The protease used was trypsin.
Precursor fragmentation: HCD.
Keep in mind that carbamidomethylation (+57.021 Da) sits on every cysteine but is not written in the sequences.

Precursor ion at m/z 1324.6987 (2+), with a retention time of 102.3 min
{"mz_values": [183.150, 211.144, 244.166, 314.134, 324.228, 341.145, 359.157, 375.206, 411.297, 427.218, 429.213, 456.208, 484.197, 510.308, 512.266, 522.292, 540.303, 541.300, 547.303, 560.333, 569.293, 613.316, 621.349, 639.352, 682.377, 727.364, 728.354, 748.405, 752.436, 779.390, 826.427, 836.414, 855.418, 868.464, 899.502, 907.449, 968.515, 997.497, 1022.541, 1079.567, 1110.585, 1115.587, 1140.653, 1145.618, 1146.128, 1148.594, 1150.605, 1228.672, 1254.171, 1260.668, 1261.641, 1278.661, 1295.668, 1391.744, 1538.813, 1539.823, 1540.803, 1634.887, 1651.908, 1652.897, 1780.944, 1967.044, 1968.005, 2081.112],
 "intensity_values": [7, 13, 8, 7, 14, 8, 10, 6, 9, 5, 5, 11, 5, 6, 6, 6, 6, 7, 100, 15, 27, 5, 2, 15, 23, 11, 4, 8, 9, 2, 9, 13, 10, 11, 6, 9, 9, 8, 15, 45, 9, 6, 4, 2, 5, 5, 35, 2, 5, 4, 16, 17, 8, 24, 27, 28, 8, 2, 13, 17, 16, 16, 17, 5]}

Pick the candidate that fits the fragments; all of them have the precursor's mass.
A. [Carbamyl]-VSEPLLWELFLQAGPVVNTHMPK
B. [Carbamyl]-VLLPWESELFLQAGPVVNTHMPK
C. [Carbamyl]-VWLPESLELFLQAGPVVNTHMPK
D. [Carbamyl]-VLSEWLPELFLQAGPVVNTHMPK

(A)

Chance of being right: 99%
Identified fragments:
- 1079.567: y10
- 1150.605: y11
- 1539.823: y14 isotope
- 569.293: b5
- 1538.813: y14
- 1391.744: y13
- 682.377: b6
- 1278.661: y12
- 1967.044: y17
- 1261.641: y12-NH3
- 1780.944: y16
- 1022.541: y9
- 639.352: internal-PLLWE
- 324.228: internal-PLL
- 1651.908: y15
- 211.144: internal-PL
- 868.464: b7
- 456.208: b4
- 727.364: y6
- 359.157: b3
- 1110.585: b9
- 752.436: internal-PLLWEL
- 826.427: y7
- 244.166: y2
- 997.497: b8
- 341.145: b3-H2O
- 183.150: internal-PL-CO
- 541.300: a5
- 314.134: internal-SEP
- 375.206: y3
- 510.308: internal-PLLW
- 512.266: y4
- 613.316: y5
- 484.197: internal-NTHM
- 1146.128: y20++ isotope
- 429.213: internal-LWE
- 427.218: internal-SEPL
- 1260.668: y12-H2O
- 1145.618: y20++
- 1634.887: y15-NH3